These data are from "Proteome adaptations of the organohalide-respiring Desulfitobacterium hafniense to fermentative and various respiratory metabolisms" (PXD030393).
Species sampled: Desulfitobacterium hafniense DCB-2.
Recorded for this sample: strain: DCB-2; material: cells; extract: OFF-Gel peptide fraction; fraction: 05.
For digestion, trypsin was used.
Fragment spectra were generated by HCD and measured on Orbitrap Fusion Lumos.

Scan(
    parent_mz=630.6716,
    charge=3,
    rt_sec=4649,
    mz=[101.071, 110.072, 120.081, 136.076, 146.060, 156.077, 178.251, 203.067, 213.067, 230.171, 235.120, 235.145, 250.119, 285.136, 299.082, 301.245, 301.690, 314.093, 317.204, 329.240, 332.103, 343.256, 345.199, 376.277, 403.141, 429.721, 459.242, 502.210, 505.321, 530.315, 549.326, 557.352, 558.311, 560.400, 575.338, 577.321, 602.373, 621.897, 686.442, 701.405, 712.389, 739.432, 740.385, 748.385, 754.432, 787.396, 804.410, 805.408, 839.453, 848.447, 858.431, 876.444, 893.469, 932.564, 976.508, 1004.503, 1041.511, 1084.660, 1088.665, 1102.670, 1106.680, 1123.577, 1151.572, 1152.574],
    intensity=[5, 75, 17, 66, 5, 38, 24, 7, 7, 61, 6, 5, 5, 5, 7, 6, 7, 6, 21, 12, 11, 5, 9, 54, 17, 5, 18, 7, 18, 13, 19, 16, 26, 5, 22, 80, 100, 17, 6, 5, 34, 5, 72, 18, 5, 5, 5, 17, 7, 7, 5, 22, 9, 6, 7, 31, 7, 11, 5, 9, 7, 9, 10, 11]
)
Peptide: (tmt)-DNVW(kyn)GAQFHPEK(tmt) 0.90
PTMs: a TMT 6/10/11-plex tag on the N-terminus, oxidation to kynurenine on W4 and a TMT 6/10/11-plex tag on K12
Error: +4.9 ppm
Intensity explained: 50%
Backbone bonds with an ion: 11 of 11
Protein match: Imidazole glycerol phosphate synthase subunit HisH (hisH, B8FP22)
Taxon: Desulfitobacterium hafniense
Measured neutral mass: 1888.993 Da
Order not shown by the fragments: none
Peak annotations: 101.071 (immonium Q) | 110.072 (immonium H) | 120.081 (immonium F) | 230.171 (tag ion) | 235.120 (internal HP) | 285.136 (internal FH) | 301.690 (y3^2) | 317.204 (a1) | 345.199 (b1) | 376.277 (y1) | 459.242 (b2) | 505.321 (y2) | 530.315 (a3) | 558.311 (b3) | 602.373 (y3) | 739.432 (y4) | 748.385 (b4) | 787.396 (b5-H2O) | 805.408 (b5) | 848.447 (a6) | 858.431 (b6-H2O) | 876.444 (b6) | 976.508 (a7) | 1004.503 (b7) | 1123.577 (a8) | 1151.572 (b8) | 1152.574 (b8 M+1)